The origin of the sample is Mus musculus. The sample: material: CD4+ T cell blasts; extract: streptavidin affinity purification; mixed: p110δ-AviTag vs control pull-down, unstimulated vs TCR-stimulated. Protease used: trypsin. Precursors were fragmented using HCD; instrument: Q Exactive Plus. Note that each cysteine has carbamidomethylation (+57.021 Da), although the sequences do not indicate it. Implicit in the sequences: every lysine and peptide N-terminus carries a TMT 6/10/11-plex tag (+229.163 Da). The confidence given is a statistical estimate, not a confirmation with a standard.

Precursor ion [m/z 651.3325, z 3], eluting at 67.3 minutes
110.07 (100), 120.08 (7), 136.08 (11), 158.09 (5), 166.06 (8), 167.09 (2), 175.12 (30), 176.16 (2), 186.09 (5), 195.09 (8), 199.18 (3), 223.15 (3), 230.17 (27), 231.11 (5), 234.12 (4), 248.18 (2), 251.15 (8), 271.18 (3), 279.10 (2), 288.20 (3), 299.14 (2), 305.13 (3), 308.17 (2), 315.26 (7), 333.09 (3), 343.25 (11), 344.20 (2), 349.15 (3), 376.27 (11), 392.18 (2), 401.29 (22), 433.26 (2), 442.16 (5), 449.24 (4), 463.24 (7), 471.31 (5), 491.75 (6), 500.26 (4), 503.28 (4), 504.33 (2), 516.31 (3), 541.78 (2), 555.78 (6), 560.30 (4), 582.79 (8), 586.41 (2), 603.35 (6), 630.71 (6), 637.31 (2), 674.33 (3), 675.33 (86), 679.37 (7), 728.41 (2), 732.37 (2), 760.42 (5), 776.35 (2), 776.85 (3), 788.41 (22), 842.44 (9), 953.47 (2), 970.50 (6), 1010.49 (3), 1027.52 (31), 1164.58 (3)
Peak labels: 110.07 (imm. H) | 136.08 (imm. Y) | 158.09 (y1-NH3) | 167.09 (int(HG-CO)) | 175.12 (y1) | 186.09 (int(GQ)) | 195.09 (int(HG)) | 223.15 (int(IH-CO)) | 230.17 (whole tag) | 251.15 (int(IH)) | 271.18 (y2-NH3) | 279.10 (int(YD)) | 288.20 (y2) | 308.17 (int(IHG)) | 315.26 (a1) | 333.09 (int(CGD)) | 343.25 (b1) | 349.15 (int(GQY)) | 392.18 (int(YDL)) | 401.29 (y3) | 442.16 (int(YYD)) | 463.24 (b6++) | 491.75 (b7++) | 503.28 (b2) | 516.31 (y4) | 555.78 (b8++) | 560.30 (b3) | 582.79 (y9++) | 637.31 (b9++) | 675.33 (b4) | 679.37 (y5) | 760.42 (a5) | 776.35 (b11++) | 776.85 (b11++ isotope) | 788.41 (b5) | 842.44 (y6) | 953.47 (y7-NH3) | 970.50 (y7) | 1010.49 (y8-NH3) | 1027.52 (y8) | 1164.58 (y9)
Possible peptides:
#1 ICGDIHGQYYDLLR (0.99)
Elemental formula: C84[13C]4H135N22[15N]O25S
Monoisotopic mass: 1950.9825 Da
Precursor mass error: -3.5 ppm
Explained intensity: 85%
Measured neutral mass: 1950.976 Da